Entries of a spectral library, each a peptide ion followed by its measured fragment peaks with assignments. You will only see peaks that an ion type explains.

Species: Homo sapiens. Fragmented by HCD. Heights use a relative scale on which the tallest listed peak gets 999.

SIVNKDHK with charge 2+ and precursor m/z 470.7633
110.072 245 immonium H
129.102 825 y1-H2O
130.086 137 y1-NH3
147.113 150 y1
173.129 999 a2
201.123 264 b2
266.161 206 y2-H2O
284.172 224 y2
358.175 37 internal NKD
361.702 28 y6-H2O++
370.708 23 y6++
381.186 31 y3-H2O
399.200 56 y3
457.241 58 internal VNKD
495.231 28 internal NKDH
623.329 63 y5-H2O
641.332 98 y5
657.358 70 b6
722.394 127 y6-H2O
740.407 217 y6
Confidence: 98%

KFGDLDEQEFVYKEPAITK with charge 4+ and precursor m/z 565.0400
120.081 545 immonium F
129.102 999 y1-H2O
130.087 172 y1-NH3
136.076 237 immonium Y
147.113 225 y1
169.097 139 internal PA
201.124 75 internal DL-CO
219.149 187 internal FV-CO
229.118 100 internal DL
230.150 144 y2-H2O
240.098 269 internal EQ-H2O
245.077 158 internal DE
247.144 106 internal FV
248.161 446 y2
249.124 141 internal EF-CO
258.108 78 internal EQ
265.171 88 y5++
276.172 116 b2
277.118 113 internal EF
282.181 106 internal PAI
292.166 184 internal YK
320.124 178 internal FGD
333.192 94 b3
361.245 141 y3
383.231 79 internal PAIT
393.740 93 y7++
421.209 89 internal YKE
430.208 150 b4-H2O
431.195 88 b4-NH3
432.283 77 y4
448.219 725 b4
475.272 177 y8++
524.807 92 y9++
529.335 796 y5
533.309 83 a5
543.295 116 b5-H2O
561.304 480 b5
598.341 148 y10++
640.371 275 y6-H2O
653.857 107 y11-H2O++
654.357 109 y11-H2O++ 13C
662.861 149 y11++
676.330 482 b6
718.378 188 y12-NH3++
786.473 247 y7
949.536 413 y8
1048.608 93 y9
Confidence: 99%